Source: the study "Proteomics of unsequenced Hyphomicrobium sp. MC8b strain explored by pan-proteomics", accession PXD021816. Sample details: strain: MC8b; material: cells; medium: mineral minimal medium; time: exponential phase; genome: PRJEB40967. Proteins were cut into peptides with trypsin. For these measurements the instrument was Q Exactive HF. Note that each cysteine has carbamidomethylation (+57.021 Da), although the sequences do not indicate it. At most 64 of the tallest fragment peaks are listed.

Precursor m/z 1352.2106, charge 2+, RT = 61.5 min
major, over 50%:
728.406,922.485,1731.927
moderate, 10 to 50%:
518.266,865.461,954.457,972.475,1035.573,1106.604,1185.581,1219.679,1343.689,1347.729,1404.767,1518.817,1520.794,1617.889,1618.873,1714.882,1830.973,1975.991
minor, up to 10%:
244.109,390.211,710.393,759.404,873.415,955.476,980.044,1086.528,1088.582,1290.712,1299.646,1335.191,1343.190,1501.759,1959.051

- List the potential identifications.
  GLGWDTDKVNVNGGAIAIGHPIGASGAR
Confidence in the match: good, 90%

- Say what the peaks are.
  y4+ 390.211; y6+ 518.266; y8+ 728.406; y9+ 865.461; y10+ 922.485; y11+ 1035.573; y12+ 1106.604; y13+ 1219.679; y14+ 1290.712; y15+ 1347.729; y16+ 1404.767; y17+ 1518.817; y18+ 1617.889; y19+ 1731.927; y20+ 1830.973; y21+ 1959.051; y21++ 980.044; b8+ 873.415; b9+ 972.475; b10+ 1086.528; b11+ 1185.581; b12+ 1299.646; b20+ 1975.991; y8-H2O+ 710.393; y12-H2O+ 1088.582; y17-NH3+ 1501.759; y19-NH3+ 1714.882; b9-H2O+ 954.457; prec-H2O++ 1343.190; prec-NH3++ 1343.689; internal GW 244.109

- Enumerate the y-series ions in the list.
  y4, y6, y8, y9, y10, y11, y12, y13, y14, y15, y16, y17, y18, y19, y20 and y21.

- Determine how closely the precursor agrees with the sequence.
  Taking 1352.2017 as the calculated m/z, the error equals +6.6 ppm.

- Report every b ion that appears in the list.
  b8, b9, b10, b11, b12 and b20.